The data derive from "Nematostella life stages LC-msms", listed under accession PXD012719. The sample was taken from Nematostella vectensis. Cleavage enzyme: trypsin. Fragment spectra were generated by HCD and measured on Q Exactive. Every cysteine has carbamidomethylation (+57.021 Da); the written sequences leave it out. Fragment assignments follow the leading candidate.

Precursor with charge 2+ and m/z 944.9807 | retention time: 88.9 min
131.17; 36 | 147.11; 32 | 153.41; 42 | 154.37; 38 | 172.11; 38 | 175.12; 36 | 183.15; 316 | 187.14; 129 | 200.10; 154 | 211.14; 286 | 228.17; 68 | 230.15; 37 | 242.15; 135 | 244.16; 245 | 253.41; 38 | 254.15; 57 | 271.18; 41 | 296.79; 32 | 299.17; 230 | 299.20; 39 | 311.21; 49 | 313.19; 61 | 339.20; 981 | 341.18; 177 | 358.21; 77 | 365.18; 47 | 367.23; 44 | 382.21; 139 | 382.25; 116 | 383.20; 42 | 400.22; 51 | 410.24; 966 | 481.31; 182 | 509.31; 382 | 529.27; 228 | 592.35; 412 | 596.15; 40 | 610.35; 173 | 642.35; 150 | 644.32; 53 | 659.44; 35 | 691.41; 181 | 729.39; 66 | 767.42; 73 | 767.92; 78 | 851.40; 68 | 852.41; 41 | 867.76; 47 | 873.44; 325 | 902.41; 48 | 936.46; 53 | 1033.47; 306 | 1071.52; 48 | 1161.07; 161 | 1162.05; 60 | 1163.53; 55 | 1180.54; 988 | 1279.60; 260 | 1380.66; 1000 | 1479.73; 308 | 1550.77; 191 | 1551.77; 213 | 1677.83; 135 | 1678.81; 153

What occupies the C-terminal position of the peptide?
K, lysine.

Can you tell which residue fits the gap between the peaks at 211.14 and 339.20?
Spacing 128.06 -> glutamine (Q), residue mass 128.06.

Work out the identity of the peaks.
147.11: y1, 172.11: QA-CO internal, 183.15: a2, 200.10: QA internal, 211.14: b2, 242.15: LQ internal, 244.16: y2, 299.17: QAV internal, 311.21: a3, 313.19: LQA internal, 339.20: b3, 341.18: y3-NH3, 358.21: y3, 400.22: QAVT internal, 410.24: b4, 481.31: a5, 509.31: b5, 529.27: y5, 592.35: b6-H2O, 610.35: b6, 642.35: y6, 691.41: b7-H2O, 729.39: y7, 873.44: y9, 936.46: prec-NH3^2, 1033.47: y10, 1163.53: y11-NH3, 1180.54: y11, 1279.60: y12, 1380.66: y13, 1479.73: y14, 1550.77: y15, 1551.77: y15 isotope, 1678.81: y16

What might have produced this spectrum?
- PLQAVTVFCGSSLGNNPK (very strong)

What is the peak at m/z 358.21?
Peak m/z 358.21 -> y3: the last 3 residues (NPK), charge 1+.

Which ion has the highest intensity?
The annotation at m/z 1380.66 is y13, which stands for the last 13 residues (TVFCGSSLGNNPK), charge 1+.

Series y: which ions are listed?
y1, y2, y3, y5, y6, y7, y9, y10, y11, y12, y13, y14, y15 and y16.

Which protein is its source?
Cytokinin riboside 5'-monophosphate phosphoribohydrolase (NEMVEDRAFT_v1g240809, A7RUM8), residues 2 to 19.